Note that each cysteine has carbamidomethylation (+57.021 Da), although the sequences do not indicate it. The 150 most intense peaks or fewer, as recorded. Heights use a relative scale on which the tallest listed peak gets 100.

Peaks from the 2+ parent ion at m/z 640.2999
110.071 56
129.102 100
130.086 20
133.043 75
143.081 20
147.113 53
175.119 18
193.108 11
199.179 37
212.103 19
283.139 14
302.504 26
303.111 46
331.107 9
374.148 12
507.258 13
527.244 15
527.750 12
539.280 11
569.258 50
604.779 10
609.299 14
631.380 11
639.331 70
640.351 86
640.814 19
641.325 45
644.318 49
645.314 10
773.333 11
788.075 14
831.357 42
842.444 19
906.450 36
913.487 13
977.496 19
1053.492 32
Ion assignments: y1 (147.113) | y4 (507.258) | y5 (644.318) | y7 (906.450) | y8 (977.496) | y9 2+ (569.258) | y10 2+ (604.779) | b2 (143.081) | b3 (303.111) | b4 (374.148) | b7 (773.333) | y1-H2O (129.102) | y1-NH3 (130.086) | y7-CH4SO (842.444) | y8-CH4SO (913.487) | immonium H (110.071) | immonium C(cam) (133.043)
Sequence: AACAYVHNM[Oxidation]VK
Confidence in the match: 99%
Other contenders: none
Modifications: oxidation on M9; Molecular formula: C54H86N16O16S2; Calculated mass: 1278.5849 Da; Error: +0.3 ppm; Explained intensity: 54%; Bonds covered: 7 of 10; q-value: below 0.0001; Taxon: Nasonia vitripennis

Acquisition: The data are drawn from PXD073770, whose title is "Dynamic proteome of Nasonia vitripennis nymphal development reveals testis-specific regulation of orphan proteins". The sample was sourced from Nasonia vitripennis. The proteins had been digested by trypsin. Analysis was carried out on Q Exactive HF.